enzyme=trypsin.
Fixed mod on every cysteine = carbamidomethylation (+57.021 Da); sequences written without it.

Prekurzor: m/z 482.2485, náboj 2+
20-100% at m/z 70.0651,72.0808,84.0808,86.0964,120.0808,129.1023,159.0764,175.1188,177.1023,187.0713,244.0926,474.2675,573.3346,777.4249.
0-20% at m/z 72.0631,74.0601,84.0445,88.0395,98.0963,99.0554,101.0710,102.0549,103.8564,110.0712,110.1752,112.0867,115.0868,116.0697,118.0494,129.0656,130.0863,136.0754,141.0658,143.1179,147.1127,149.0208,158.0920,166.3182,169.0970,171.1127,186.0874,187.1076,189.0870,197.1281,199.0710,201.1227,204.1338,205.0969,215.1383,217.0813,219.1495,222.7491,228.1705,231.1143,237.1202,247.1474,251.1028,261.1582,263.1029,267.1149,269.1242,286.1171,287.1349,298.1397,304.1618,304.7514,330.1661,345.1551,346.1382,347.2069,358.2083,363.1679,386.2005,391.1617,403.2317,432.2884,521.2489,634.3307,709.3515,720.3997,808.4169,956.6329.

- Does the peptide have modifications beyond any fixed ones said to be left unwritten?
  No, there is none to report.

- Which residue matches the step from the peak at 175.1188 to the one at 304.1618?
  A residue mass of 129.0426, that of glutamate (E), matches the observed gap of 129.0430.

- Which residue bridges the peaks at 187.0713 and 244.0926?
  The gap amounts to 57.0213; the matching residue is glycine (G) at residue mass 57.0215.

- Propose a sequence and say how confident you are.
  {"DAGFVAVER": "99%"}

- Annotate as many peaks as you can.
  120.0808 (imm(F)); 159.0764 (a2); 573.3346 (y5); 72.0808 (imm(V)); 474.2675 (y4); 187.0713 (b2); 244.0926 (b3); 175.1188 (y1); 777.4249 (y7); 177.1023 (internal-GF-CO); 403.2317 (y3); 363.1679 (a4); 88.0395 (a1); 391.1617 (b4); 720.3997 (y6); 287.1349 (y2-NH3); 205.0969 (internal-GF); 84.0445 (imm(E-H2O)); 304.1618 (y2); 171.1127 (internal-VA); 143.1179 (internal-VA-CO); 102.0549 (imm(E)); 386.2005 (y3-NH3); 129.0656 (internal-AG); 158.0920 (y1-NH3); 101.0710 (internal-AG-CO); 112.0867 (imm(R-NH3))

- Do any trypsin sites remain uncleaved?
  None present.

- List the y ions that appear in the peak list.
  y1, y2, y3, y4, y5, y6 and y7.